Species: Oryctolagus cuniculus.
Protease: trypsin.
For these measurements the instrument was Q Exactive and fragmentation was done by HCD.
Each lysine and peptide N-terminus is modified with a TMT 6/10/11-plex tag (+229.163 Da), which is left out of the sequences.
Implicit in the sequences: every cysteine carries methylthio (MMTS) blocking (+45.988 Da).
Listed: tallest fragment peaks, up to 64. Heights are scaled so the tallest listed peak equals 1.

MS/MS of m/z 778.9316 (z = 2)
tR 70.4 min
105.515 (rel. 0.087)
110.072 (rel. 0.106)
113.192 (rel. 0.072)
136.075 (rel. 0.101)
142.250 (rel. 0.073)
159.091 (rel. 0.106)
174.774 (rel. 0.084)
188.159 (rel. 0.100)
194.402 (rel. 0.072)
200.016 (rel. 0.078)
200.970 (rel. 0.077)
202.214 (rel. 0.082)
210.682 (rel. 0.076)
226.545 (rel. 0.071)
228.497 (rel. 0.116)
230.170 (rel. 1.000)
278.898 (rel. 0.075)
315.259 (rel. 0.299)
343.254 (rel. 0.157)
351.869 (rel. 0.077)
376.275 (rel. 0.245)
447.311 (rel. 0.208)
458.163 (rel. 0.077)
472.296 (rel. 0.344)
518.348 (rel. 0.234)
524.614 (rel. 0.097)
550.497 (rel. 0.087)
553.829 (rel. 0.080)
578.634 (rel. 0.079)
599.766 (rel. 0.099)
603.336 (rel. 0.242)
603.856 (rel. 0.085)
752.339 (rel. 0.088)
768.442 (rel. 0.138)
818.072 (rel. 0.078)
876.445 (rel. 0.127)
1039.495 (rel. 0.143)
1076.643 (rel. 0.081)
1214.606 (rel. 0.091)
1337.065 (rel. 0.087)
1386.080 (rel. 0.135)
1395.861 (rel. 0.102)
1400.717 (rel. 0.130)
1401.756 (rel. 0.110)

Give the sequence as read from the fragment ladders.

With m/z 778.9316 and charge 2+, the precursor has a neutral mass of 1555.849 Da.

The y ladder begins at 19.018 (water plus a proton) and is read from the C-terminus:
y1 376.275: +357.257 = K(+229.16)
y2 447.311: +71.036 = A
y3 518.348: +71.037 = A
y5 768.442: +250.094 = perhaps S + Y (order unknown)
y? 1214.606: +446.164 = an unresolved gap
From the final y ion to the full peptide (MH+): 342.25 = L/I with the terminal +229.16

b series | from N-terminus | start H+ (1.007):
b1 343.254: +342.247 = L/I with the terminal +229.16
b2 472.296: +129.042 = E
b3 603.336: +131.040 = M
b5 876.445: +273.109 = perhaps S + W (order unknown)

Across the two ladders, b 603.336 to the complement of y 768.442: 186.09 = W
Across the two ladders, b 876.445 to the complement of y 768.442: 87.02 = S
Across the two ladders, b 876.445 to the complement of y 518.348: 163.07 = Y

So the match is IEMWSYAAK, and its mass works out to 1555.847 Da. The mass differences alone cannot distinguish L from I.

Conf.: 0.99
Peak labels: {"376.275": "y1 +K", "447.311": "y2 +A", "518.348": "y3 +A", "768.442": "y5 +SY", "1214.606": "y8 +EMW", "343.254": "b1 +I", "472.296": "b2 +E", "603.336": "b3 +M", "876.445": "b5 +WS", "315.259": "a1", "136.075": "imm. Y", "159.091": "imm. W", "230.170": "tag ion"}